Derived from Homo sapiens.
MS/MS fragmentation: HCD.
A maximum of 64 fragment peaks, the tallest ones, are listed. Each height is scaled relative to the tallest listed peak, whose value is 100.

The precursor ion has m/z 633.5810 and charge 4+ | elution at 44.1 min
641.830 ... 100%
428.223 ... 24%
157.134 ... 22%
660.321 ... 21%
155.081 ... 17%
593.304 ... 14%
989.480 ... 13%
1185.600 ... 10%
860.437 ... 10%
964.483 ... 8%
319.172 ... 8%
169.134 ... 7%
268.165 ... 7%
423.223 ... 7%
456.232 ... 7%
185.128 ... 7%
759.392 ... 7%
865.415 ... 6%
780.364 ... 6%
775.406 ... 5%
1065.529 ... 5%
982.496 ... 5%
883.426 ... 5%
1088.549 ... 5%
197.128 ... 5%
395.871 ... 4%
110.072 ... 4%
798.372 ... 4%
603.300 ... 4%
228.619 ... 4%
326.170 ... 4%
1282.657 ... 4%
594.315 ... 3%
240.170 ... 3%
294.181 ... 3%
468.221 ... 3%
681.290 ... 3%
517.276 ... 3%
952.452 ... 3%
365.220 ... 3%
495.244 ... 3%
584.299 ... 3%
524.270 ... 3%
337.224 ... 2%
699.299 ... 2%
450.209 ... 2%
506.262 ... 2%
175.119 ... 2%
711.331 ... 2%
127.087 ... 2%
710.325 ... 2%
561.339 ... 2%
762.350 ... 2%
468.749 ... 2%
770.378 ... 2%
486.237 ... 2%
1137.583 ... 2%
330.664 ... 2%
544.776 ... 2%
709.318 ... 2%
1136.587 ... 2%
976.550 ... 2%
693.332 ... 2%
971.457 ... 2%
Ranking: {"ALSGSVHSGSVPGLPPVETVGFHGSR": "99%"}
Mods: none | Formula: C111H175N33O35 | Calculated monoisotopic mass: 2530.2928 Da | Protein match: U5 small nuclear ribonucleoprotein TSSC4 (TSSC4, Q9Y5U2) | Position in protein: 283-308 | Protein's organism: Homo sapiens | Order taken from the database: A1-L2, S3-S10, P12-L14, G24-S25
Peak annotations:
* 641.830 = y12 2+
* 428.223 = y12 3+
* 157.134 = a2
* 660.321 = y6
* 155.081 = int PG
* 593.304 = y11 2+
* 989.480 = y9
* 1185.600 = y11
* 860.437 = y8
* 964.483 = b11-H2O
* 319.172 = y3
* 169.134 = int VP-CO
* 268.165 = int PGL
* 423.223 = int PPVE
* 456.232 = y4
* 185.128 = b2
* 759.392 = y7
* 865.415 = b10-H2O
* 775.406 = y15 2+
* 982.496 = b11
* 883.426 = b10
* 1088.549 = y10
* 197.128 = int VP
* 395.871 = y11 3+
* 110.072 = H immonium
* 603.300 = y5
* 228.619 = y4 2+
* 326.170 = int PVE
* 1282.657 = y12
* 294.181 = int PPV
* 517.276 = y15 3+
* 365.220 = int PGLP
* 495.244 = y9 2+
* 584.299 = y11-H2O 2+
* 524.270 = int PPVET
* 175.119 = y1
* 127.087 = int PG-CO
* 561.339 = int PGLPPV
* 486.237 = y9-H2O 2+
* 330.664 = y6 2+
* 544.776 = y10 2+